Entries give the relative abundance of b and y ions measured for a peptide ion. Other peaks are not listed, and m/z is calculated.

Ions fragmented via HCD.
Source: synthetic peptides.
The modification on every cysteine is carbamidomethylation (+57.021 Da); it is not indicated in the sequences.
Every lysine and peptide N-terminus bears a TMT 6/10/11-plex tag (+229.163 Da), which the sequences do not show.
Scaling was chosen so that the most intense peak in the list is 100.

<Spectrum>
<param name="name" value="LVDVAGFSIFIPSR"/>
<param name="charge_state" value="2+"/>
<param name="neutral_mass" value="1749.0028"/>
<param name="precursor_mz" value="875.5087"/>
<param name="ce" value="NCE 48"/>
<mz>175.119 262.151 343.254 359.204 410.240 442.323 472.288 557.350 619.356 656.418 727.455 732.440 784.477 819.472 931.545 1018.577 1023.562 1094.599 1193.668</mz>
<intensity>41 2 63 39 2 20 10 100 6 27 22 4 36 4 14 12 4 4 9</intensity>
<ion>"y1" "y2" "b1" "y3" "y7++" "b2" "y4" "b3" "y5" "b4" "b5" "y6" "b6" "y7" "b7" "b8" "y9" "y10" "y11"</ion>
</Spectrum>

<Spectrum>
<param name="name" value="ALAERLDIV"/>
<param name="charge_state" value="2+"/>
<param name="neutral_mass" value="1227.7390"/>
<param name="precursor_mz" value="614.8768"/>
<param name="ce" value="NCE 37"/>
<mz>231.170 301.207 385.740 414.291 442.282 485.328 499.795 556.337 614.371 615.382 815.462 928.546</mz>
<intensity>2 7 9 5 1 7 70 4 13 100 2 3</intensity>
<ion>"y2" "b1" "b5++" "b2" "b6++" "b3" "b7++" "b8++" "b4" "y5" "y7" "y8"</ion>
</Spectrum>

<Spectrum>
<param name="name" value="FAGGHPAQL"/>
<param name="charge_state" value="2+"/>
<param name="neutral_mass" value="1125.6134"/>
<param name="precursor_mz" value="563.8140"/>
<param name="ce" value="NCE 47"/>
<mz>132.102 260.160 331.198 350.192 377.239 398.719 428.250 434.237 448.276 505.297 562.319 699.378</mz>
<intensity>4 3 1 21 20 2 2 2 14 28 100 20</intensity>
<ion>"y1" "y2" "y3" "b5++" "b1" "b6++" "y4" "b7++" "b2" "b3" "b4" "b5"</ion>
</Spectrum>

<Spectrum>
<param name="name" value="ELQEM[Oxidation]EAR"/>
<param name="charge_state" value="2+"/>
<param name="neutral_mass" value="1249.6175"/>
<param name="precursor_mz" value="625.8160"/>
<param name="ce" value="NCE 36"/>
<mz>175.119 246.156 359.213 375.199 472.297 522.234 600.355 651.277 729.398 779.335 876.433 892.419 1005.476 1076.513</mz>
<intensity>36 100 30 7 22 4 34 2 50 3 6 5 11 4</intensity>
<ion>"y1" "y2" "b1" "y3" "b2" "y4" "b3" "y5" "b4" "y6" "b5" "y7" "b6" "b7"</ion>
</Spectrum>

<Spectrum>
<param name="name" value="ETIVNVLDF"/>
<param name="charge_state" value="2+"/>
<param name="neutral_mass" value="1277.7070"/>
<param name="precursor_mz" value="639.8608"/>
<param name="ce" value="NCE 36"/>
<mz>166.086 281.113 359.213 460.260 573.345 672.413 786.456 885.524 998.608 1113.635</mz>
<intensity>11 7 3 14 47 39 100 25 2 2</intensity>
<ion>"y1" "y2" "b1" "b2" "b3" "b4" "b5" "b6" "b7" "b8"</ion>
</Spectrum>

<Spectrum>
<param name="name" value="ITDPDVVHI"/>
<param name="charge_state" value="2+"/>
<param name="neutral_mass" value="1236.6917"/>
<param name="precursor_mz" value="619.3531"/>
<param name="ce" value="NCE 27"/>
<mz>269.161 343.254 368.229 467.298 553.806 559.329 679.377 771.409 870.477 895.452 969.545</mz>
<intensity>90 5 13 12 100 78 42 26 31 2 94</intensity>
<ion>"y2" "b1" "y3" "y4" "b8++" "b3" "y6" "b5" "b6" "y8" "b7"</ion>
</Spectrum>